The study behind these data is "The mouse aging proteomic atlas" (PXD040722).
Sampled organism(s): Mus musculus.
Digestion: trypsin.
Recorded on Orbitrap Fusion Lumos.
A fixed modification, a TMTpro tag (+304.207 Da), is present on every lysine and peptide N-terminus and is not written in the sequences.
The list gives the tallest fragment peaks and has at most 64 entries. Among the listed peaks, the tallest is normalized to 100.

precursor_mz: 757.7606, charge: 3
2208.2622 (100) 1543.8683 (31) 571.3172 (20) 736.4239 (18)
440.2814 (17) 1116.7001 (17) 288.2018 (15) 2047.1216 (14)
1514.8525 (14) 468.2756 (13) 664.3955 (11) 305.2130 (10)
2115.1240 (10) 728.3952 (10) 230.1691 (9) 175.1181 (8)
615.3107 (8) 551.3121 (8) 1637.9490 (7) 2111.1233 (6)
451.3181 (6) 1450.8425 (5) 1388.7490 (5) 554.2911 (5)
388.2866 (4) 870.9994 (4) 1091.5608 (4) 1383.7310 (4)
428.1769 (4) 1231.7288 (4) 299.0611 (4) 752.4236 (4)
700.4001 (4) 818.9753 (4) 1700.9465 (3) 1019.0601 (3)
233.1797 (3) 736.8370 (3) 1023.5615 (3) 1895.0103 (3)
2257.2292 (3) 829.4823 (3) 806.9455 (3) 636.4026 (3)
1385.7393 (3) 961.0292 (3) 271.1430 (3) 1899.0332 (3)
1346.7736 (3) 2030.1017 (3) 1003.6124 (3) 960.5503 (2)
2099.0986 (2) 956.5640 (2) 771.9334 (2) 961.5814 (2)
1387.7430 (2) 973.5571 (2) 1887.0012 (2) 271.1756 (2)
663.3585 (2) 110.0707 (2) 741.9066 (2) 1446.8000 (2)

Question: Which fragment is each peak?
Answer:
175.1181 → y1
288.2018 → y2
571.3172 → y5
1003.6124 → y6
1116.7001 → y7
1231.7288 → y8
1543.8683 → y11
468.2756 → b1
615.3107 → b2
728.3952 → b3
1700.9465 → b9
271.1756 → y2-17
554.2911 → y5-17
551.3121 → b2-64
664.3955 → b3-64
1091.5608 → b7-64
440.2814 → a1
700.4001 → a3
736.4239 → parent-64^3
428.1769 → internal-PTND
973.5571 → internal-PTNDLK
305.2130 → intact tag

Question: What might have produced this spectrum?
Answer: YM[Oxidation]IPTNDLKPGELR
Reliability: very strong

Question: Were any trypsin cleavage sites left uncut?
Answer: Missed sites: 0.

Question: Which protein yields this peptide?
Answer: Cytochrome c oxidase subunit 2 (Mtco2, P00405), residues 121 to 134 (shared; other genes: 1).

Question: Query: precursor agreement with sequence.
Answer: By calculation the m/z is 757.7603, which means an error of +0.4 ppm.